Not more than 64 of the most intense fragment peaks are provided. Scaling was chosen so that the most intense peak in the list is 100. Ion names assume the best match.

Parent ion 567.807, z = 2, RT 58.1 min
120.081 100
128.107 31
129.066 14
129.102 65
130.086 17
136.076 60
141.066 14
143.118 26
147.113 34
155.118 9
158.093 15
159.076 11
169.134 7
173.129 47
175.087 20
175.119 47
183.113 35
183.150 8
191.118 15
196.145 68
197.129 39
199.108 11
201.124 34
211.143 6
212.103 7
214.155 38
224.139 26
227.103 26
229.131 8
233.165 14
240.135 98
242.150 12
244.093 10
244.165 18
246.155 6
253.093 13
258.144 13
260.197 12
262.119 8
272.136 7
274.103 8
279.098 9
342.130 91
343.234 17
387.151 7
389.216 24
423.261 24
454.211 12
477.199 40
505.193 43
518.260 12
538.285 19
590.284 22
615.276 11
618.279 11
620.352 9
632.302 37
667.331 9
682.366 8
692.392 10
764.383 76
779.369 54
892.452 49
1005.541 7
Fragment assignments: 129.102 is y1-H2O, 130.086 is y1-NH3, 136.076 is imm(Y), 147.113 is y1, 173.129 is a2, 183.113 is b2-H2O, 201.124 is b2, 240.135 is b3-H2O, 258.144 is b3, 260.197 is y2, 342.130 is PED internal, 423.261 is y3, 505.193 is PEDY internal, 538.285 is y4, 618.279 is PEDYL internal, 667.331 is y5, 764.383 is y6
First choice: VTGIPEDYLK
Est. probability: 0.99
Also possible: none close
Modified residues: none | Explained intensity: 42% | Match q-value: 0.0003 | Precursor neutral mass: 1133.599 Da

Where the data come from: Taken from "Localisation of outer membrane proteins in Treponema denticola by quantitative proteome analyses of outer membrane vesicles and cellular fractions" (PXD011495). Species of origin: Treponema denticola ATCC 35405. Proteins were cut into peptides with trypsin. Instrument used: Q Exactive. Fragmentation used: HCD.